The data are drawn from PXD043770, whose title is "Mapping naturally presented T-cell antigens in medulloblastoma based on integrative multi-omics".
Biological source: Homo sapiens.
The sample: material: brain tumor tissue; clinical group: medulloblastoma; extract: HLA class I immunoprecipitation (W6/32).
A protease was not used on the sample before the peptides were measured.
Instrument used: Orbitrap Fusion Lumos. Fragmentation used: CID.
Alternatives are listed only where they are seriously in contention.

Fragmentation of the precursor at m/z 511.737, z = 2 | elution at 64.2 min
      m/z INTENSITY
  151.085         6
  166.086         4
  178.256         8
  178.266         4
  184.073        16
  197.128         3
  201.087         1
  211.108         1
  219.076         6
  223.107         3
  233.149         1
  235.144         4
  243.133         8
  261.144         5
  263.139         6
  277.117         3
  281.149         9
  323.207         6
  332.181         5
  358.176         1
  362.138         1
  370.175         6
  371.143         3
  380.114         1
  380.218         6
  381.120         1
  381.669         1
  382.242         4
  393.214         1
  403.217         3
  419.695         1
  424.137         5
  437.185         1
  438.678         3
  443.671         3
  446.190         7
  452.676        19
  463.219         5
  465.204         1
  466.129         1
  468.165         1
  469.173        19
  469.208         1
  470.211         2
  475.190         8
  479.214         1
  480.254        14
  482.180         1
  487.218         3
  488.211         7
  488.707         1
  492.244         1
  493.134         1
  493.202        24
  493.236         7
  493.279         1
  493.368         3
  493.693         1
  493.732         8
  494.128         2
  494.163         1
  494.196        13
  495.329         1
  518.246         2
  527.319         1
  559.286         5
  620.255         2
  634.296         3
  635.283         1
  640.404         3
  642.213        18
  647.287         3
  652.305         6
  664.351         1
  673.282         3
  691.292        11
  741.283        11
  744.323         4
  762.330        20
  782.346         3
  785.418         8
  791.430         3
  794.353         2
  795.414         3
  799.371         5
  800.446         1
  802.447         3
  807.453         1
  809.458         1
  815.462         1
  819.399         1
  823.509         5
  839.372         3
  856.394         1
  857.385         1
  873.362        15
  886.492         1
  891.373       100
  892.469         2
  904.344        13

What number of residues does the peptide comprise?
9 residues long.

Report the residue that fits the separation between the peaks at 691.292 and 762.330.
They sit 71.038 apart, and that matches alanine (A) (residue mass 71.037).

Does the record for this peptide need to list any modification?
No reportable modification.

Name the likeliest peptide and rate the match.
EVFEDAAEI, confident

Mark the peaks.
211.108,b2-H2O+
243.133,y2-H2O+
261.144,y2+
332.181,y3+
358.176,b3-H2O+
403.217,y4+
487.218,b4-H2O+
518.246,y5+
620.255,b5+
647.287,y6+
673.282,b6-H2O+
691.292,b6+
744.323,b7-H2O+
762.330,b7+
794.353,y7+
873.362,b8-H2O+
891.373,b8+

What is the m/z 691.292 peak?
m/z 691.292 is b6+: the first 6 residues (EVFEDA), charge 1+.

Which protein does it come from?
Nucleolin (NCL, P19338), residues 411 to 419.

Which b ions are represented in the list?
b5, b6, b7 and b8.

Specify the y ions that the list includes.
y2, y3, y4, y5, y6 and y7.